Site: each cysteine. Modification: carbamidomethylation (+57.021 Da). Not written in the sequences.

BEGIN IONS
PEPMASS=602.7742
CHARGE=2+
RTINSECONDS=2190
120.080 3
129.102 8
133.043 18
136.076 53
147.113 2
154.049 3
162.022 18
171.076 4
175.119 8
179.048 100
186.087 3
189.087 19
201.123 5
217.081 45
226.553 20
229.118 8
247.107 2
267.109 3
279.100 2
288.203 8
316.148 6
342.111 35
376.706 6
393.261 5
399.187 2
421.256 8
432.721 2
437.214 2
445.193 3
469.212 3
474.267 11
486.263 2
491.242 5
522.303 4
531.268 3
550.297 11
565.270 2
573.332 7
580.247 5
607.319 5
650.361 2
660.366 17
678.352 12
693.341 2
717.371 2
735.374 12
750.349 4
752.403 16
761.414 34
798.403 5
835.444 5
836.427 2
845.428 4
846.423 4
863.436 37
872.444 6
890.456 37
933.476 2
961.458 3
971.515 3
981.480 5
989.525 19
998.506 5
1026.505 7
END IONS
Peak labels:
ion	m/z
y1	179.05
y2	342.11
b4	421.26
b5	550.30
b6	607.32
b7	678.35
b8	735.37
b9	863.44
b10	1026.51
b8-H2O	717.37
b9-H2O	845.43
a4	393.26
a5	522.30
a7	650.36
a9	835.44
a10	998.51
internal GQ	186.09
internal HE	267.11
internal GLHE	437.21
imm C(cam)	133.04
imm Y	136.08
First choice: LGLHEGAGQYC (prob. 99%)
Chemical formula: C51H77N15O17S
Theoretical neutral mass: 1203.5343 Da
Precursor mass error: -0.3 ppm
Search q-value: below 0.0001
Protein match: Iron-only hydrogenase system regulator (Ferpe_0286, H9UA84)
Protein positions: 40-50
Protein's organism: Fervidobacterium pennivorans
Observed mass: 1203.534 Da
Termini: one end was not made by the enzyme
Stretches of unproven order: L1-H4

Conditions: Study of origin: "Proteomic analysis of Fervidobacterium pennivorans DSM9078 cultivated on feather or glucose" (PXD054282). In terms of species, the sample is from Fervidobacterium pennivorans DSM 9078. Conditions of this sample: strain: DSM 9078; genome: CP003260. Protease used: trypsin. Spectrometer: Orbitrap Exploris 480.